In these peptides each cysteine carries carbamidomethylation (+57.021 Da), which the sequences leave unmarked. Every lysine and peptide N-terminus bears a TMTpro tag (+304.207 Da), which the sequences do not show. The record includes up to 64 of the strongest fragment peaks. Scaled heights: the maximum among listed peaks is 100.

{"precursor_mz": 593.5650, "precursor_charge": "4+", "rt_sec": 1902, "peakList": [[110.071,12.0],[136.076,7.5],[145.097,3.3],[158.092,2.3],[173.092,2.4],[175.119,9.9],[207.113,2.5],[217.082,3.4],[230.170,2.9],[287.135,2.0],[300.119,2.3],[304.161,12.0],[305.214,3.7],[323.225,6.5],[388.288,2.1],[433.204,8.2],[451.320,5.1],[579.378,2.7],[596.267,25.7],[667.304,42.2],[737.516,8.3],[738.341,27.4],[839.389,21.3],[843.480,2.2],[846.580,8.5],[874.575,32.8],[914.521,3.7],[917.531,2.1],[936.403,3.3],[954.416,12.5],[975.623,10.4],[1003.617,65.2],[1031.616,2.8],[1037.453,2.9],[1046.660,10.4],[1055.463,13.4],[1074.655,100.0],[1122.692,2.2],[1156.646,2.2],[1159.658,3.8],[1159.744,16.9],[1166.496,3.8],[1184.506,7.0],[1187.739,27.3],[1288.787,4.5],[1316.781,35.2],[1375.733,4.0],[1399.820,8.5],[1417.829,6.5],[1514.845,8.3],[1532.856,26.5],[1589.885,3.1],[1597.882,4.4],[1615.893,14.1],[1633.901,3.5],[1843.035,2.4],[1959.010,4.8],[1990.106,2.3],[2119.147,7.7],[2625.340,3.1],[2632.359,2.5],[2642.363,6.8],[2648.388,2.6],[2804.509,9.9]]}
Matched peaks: 110.071: immonium H, 136.076: immonium Y, 145.097: int(TA-CO), 158.092: y1-NH3, 173.092: int(TA), 175.119: y1, 217.082: int(TD), 287.135: y2-NH3, 304.161: y2, 305.214: intact tag, 433.204: y3, 596.267: y4, 667.304: y5, 737.516: b1, 738.341: y6, 839.389: y7, 846.580: a2, 874.575: b2, 936.403: y8-H2O, 954.416: y8, 975.623: a3, 1003.617: b3, 1037.453: y9-H2O, 1046.660: a4, 1055.463: y9, 1074.655: b4, 1159.744: a5, 1166.496: y10-H2O, 1184.506: y10, 1187.739: b5, 1288.787: a6, 1316.781: b6, 1399.820: b7-H2O, 1417.829: b7, 1514.845: b8-H2O, 1532.856: b8, 1615.893: b9-H2O, 1633.901: b9
Potential peptides:
- KHEAIETDTAAYEER (firm, 99%)
Formula: C90[13C]14H165N23[15N]4O35
Mass error: -0.1 ppm
Backbone bonds with an ion: 14 of 14
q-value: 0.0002
Order not shown by the fragments: none

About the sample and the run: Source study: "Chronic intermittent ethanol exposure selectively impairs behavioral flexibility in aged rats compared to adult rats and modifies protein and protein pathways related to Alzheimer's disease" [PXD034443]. The sample was taken from Rattus norvegicus. Sample details: material: hippocampus; time: aged (70 weeks old at start); tmt mix: ethanol gavage and water gavage rats; fraction: 17. Cleavage enzyme: trypsin. Acquired on Q Exactive HF.